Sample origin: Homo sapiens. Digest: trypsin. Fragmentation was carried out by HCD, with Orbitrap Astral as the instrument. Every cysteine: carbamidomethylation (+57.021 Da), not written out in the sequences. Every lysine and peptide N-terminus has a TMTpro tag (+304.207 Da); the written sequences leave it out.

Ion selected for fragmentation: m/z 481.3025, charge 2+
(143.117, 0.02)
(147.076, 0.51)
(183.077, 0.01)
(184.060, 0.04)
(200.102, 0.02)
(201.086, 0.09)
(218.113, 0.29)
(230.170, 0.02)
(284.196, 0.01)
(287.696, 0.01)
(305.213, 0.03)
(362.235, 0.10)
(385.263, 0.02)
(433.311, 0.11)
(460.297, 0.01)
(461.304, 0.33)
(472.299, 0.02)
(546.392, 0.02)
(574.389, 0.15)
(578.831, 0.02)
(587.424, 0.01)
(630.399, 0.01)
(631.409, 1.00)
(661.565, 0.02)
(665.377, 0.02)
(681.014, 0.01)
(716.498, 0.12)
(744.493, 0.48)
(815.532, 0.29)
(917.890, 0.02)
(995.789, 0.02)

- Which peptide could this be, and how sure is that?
  GVIGIAQ
Probability: 0.99
Alternatives: nothing close

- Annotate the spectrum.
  {"147.076": "y1", "200.102": "y2-H2O", "201.086": "y2-NH3", "218.113": "y2", "284.196": "int IGI", "305.213": "tag ion", "362.235": "b1", "433.311": "a2", "461.304": "b2", "472.299": "parent-H2O²⁺", "546.392": "a3", "574.389": "b3", "631.409": "b4", "716.498": "a5", "744.493": "b5", "815.532": "b6"}

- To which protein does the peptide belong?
  Superoxide dismutase [Cu-Zn] (SOD1, P00441), residues 148 to 154.

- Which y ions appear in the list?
  y1 and y2.